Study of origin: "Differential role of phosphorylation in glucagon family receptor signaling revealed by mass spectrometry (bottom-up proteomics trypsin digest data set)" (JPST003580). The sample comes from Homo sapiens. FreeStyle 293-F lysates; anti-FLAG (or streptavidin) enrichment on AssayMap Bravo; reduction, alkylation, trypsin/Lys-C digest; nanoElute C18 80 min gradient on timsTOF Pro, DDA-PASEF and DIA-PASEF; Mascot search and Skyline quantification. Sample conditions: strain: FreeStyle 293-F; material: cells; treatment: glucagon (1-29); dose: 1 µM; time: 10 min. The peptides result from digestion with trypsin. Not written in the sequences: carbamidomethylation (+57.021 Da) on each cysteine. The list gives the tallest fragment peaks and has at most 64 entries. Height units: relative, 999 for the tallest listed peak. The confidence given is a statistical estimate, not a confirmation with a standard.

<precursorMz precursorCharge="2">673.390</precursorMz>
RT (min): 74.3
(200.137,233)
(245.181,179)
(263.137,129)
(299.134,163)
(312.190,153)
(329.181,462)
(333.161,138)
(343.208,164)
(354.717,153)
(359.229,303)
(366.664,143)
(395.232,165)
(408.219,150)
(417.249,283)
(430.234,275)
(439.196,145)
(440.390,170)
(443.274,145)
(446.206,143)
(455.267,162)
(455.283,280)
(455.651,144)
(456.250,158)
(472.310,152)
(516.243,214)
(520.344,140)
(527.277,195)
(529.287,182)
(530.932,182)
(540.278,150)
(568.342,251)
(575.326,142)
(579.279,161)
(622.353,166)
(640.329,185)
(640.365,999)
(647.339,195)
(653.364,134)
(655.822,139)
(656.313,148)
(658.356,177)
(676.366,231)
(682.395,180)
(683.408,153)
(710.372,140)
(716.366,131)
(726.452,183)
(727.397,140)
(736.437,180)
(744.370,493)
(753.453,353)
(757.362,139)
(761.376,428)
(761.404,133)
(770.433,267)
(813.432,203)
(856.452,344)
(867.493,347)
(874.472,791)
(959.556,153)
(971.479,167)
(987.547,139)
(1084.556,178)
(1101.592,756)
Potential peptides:
#1 FSPLTTNLINLL, probability 70%
#2 something unlisted, probability 30%
Fragment annotation: 245.181: y2, 312.190: internal PLT, 329.181: internal TNL, 359.229: y3, 455.283: y4-17, 472.310: y4, 527.277: internal PLTTN, 640.365: internal PLTTNL, 647.339: b6, 761.376: b7, 856.452: b8-18, 874.472: b8, 959.556: a9, 987.547: b9, 1084.556: b10-17, 1101.592: b10